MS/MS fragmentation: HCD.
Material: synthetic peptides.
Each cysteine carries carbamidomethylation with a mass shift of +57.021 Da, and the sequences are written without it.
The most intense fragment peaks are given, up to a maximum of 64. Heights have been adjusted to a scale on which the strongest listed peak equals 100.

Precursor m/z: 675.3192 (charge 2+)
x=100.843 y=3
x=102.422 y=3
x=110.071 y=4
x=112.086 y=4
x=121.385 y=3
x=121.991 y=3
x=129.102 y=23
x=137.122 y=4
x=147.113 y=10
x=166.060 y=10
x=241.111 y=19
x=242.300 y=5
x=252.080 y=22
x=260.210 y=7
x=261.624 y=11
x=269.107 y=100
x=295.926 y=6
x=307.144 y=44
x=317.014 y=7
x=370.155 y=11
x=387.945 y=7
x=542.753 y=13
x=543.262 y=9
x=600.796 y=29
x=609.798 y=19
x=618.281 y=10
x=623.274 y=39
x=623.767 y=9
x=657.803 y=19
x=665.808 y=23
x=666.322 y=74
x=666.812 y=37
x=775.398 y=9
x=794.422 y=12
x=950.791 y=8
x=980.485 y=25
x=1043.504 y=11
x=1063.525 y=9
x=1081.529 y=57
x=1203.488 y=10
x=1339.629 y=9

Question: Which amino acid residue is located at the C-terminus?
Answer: That is lysine (K).

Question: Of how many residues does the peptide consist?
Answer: It has 11 residues.

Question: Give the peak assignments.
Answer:
mz,ion
147.113,y1
307.144,y2
666.322,y5
794.422,y6
980.485,y8
1081.529,y9
609.798,y10^2
269.107,b2
370.155,b3
1043.504,b9
129.102,y1-18
1063.525,y9-18
600.796,y10-18^2
241.111,a2
666.812,precursor-17^2
110.071,Imm-H

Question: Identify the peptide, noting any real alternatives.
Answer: MHTGEKPYVCK 99%

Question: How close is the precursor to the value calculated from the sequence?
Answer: The expected m/z is 675.3207, making the error -2.2 ppm.